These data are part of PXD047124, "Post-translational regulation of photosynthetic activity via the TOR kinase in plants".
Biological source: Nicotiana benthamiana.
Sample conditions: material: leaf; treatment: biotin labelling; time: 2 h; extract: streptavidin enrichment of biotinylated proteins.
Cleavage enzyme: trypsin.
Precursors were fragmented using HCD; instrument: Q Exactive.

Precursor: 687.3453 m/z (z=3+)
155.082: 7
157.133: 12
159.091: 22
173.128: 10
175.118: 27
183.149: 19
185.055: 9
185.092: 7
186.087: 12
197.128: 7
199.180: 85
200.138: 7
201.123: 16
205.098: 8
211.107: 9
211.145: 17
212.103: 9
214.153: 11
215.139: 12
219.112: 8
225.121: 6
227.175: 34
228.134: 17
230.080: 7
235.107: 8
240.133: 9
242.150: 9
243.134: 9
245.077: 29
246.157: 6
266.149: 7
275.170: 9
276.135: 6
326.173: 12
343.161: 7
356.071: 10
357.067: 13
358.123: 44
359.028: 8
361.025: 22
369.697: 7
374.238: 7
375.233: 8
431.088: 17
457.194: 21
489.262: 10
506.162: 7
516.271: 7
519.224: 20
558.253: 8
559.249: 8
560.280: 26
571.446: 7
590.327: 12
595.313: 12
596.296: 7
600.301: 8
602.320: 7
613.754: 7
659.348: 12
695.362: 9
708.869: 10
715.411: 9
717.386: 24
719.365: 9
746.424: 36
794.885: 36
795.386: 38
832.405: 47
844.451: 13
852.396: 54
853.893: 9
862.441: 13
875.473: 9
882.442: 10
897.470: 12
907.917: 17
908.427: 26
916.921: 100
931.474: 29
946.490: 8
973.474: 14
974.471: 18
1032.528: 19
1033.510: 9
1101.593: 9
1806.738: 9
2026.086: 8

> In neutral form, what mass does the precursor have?
First m/z − 1.00728, then × 3: 2059.014 Da.

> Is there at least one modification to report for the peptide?
The answer is no.

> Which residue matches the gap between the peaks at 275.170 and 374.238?
A difference of 99.068 is observed; it matches valine (V), residue mass 99.068.

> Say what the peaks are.
275.170 y2 +QK | 374.238 y3 +V | 489.262 y4 +D | 717.386 y6 +EV | 832.405 y7 +D | 931.474 y8 +V | 1032.528 y9 +T | 242.150 b2 +QL | 897.470 b8 | 225.121 b2-NH3 | 595.313 b5-H2O | 596.296 b5-NH3 | 695.362 b6-NH3 | 214.153 a2

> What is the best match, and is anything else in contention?
* QLIEEVANMTVDEVDVQK, probability 0.99

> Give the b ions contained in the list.
b2 and b8.

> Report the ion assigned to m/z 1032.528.
The peak at m/z 1032.528 is y9: the last 9 residues (TVDEVDVQK), charge 1+.

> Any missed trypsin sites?
None.

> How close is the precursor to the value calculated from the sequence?
Calculation gives m/z 687.3454, hence an error of -0.1 ppm.